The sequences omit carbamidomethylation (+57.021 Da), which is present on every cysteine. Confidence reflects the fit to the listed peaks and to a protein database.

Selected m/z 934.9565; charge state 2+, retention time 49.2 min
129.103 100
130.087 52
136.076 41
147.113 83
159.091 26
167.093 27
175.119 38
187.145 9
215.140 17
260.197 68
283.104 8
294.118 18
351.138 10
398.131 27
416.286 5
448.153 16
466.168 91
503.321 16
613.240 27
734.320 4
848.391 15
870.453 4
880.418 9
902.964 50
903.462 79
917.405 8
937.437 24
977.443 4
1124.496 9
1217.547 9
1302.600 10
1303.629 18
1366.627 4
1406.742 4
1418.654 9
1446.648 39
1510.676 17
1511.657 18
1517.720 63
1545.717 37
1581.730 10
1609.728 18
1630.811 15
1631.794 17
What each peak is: 129.103: y1-H2O, 147.113: y1, 903.462: precursor-CH4SO 2+ 13C, 260.197: y2, 130.087: y1-NH3, 902.964: precursor-CH4SO 2+, 136.076: Y immonium, 1446.648: b13-CH4SO, 1545.717: b14-CH4SO, 398.131: b4-H2O, 1609.728: b14, 1510.676: b13, 503.321: y5, 848.391: b7, 1302.600: b11-CH4SO, 1581.730: a14, 283.104: b3-H2O, 416.286: y4, 977.443: b8
ID: EGNDLYREM(ox)IESGVIK
ID confidence: 90%
Elemental formula: C79H129N21O29S | Calculated mass: 1867.8986 Da | Mass error: -0.1 ppm | Bonds covered: 7 of 15 | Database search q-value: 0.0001

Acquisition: Sample source (organism): Arabidopsis thaliana. Experimental condition: strain: Col-0; material: roots; treatment: naphthyl acetic acid; dose: 5 µM; time: 3 days after treatment (17 days growth); medium: 0.3x Murashige and Skoog, 1% sucrose, liquid; extract: anti-GFP co-immunoprecipitation of crosslinked microsomes. Protein digestion was performed with trypsin. Acquisition instrument: Q Exactive.